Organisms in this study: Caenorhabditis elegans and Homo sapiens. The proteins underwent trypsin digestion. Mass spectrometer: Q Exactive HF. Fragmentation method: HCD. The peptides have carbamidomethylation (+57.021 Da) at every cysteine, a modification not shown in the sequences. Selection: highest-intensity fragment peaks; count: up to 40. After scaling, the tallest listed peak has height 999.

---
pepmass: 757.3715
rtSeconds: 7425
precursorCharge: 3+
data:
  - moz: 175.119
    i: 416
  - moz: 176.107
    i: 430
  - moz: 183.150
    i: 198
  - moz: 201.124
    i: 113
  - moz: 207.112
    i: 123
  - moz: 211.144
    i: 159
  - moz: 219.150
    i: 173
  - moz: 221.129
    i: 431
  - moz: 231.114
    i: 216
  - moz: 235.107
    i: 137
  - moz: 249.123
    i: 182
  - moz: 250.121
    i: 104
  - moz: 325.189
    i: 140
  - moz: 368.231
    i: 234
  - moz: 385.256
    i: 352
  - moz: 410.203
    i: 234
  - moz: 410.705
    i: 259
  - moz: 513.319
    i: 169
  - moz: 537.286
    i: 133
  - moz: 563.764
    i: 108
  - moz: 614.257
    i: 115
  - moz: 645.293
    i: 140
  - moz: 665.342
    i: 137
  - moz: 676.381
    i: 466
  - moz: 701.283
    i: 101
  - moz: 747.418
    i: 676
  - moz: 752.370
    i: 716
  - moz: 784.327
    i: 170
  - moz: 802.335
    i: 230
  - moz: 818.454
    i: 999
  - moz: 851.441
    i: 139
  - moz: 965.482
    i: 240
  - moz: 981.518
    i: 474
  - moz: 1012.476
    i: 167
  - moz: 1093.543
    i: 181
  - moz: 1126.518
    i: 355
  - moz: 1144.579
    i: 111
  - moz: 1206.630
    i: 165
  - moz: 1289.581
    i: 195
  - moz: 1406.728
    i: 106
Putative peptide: FVDDHSTPLNYYAAYQPIR, 0.99
Modifications: none
Chemical formula: C105H148N26O31
Intensity explained: 63%
Cleavages seen: 12 of 18
Precursor neutral mass: 2269.093 Da
Order not shown by the fragments: F1-H5, P8-L9, P17-I18
Assigned peaks:
175.119 y1
183.150 internal PL-CO
207.112 internal YA-CO
211.144 internal PL
219.150 a2
235.107 internal YA
325.189 internal PLN
368.231 y3-NH3
385.256 y3
513.319 y4
563.764 b10²⁺
614.257 b5
645.293 b11²⁺
676.381 y5
701.283 b6
747.418 y6
784.327 b7-H2O
802.335 b7
818.454 y7
981.518 y8
1012.476 b9
1126.518 b10
1144.579 y9
1289.581 b11